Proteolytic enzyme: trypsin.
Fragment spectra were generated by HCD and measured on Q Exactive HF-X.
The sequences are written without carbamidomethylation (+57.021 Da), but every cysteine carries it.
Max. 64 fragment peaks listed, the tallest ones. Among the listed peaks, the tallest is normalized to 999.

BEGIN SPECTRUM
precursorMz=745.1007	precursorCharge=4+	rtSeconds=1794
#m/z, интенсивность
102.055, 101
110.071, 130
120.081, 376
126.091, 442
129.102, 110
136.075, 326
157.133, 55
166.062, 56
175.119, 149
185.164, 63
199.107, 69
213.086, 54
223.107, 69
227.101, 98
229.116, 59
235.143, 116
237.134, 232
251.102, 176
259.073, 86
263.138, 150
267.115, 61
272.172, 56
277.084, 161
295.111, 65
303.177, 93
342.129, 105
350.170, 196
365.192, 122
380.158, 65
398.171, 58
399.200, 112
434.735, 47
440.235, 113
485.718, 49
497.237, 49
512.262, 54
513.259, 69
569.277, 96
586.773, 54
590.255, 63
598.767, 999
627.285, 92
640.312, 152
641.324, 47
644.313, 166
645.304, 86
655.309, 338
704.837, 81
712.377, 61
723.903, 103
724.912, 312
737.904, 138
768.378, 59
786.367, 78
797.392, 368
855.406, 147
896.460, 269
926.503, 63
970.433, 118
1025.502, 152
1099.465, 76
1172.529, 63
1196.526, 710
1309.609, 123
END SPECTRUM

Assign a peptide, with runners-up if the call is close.
VHQFDK[Acetyl]VEM[Oxidation]FSYVLPEDSQAEHQR (0.99)

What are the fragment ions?
102.055 = immonium E; 110.071 = immonium H; 120.081 = immonium F; 126.091 = immonium K(ac)-17; 136.075 = immonium Y; 175.119 = y1; 199.107 = internal-PE-28; 223.107 = internal-SY-28; 227.101 = internal-PE; 229.116 = internal-VE; 235.143 = internal-YV-28; 237.134 = b2; 251.102 = internal-SY; 259.073 = internal-EM[Oxidation]-18; 263.138 = internal-YV; 267.115 = internal-M[Oxidation]F-28; 277.084 = internal-EM[Oxidation]; 295.111 = internal-M[Oxidation]F; 303.177 = y2; 342.129 = internal-PED; 350.170 = internal-SYV; 365.192 = b3; 380.158 = internal-FSY-18; 398.171 = internal-FSY; 399.200 = b6^2; 440.235 = y3; 485.718 = y8^2; 497.237 = internal-FSYV; 512.262 = b4; 513.259 = b8^2; 569.277 = y4; 586.773 = b9^2; 590.255 = y10-17^2; 598.767 = y10^2; 627.285 = b5; 640.312 = y5; 655.309 = y11^2; 704.837 = y12^2; 768.378 = y6; 786.367 = y13^2; 797.392 = b6; 855.406 = y7; 896.460 = b7; 970.433 = y8; 1025.502 = b8; 1099.465 = y9; 1172.529 = b9; 1196.526 = y10; 1309.609 = y11

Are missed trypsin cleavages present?
No, none.

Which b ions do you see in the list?
b2, b3, b4, b5, b6, b7, b8 and b9.

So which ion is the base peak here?
That peak, m/z 598.767, is y10^2: the last 10 residues (PEDSQAEHQR), charge 2+.

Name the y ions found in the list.
y1, y2, y3, y4, y5, y6, y7, y8, y9, y10, y11, y12 and y13.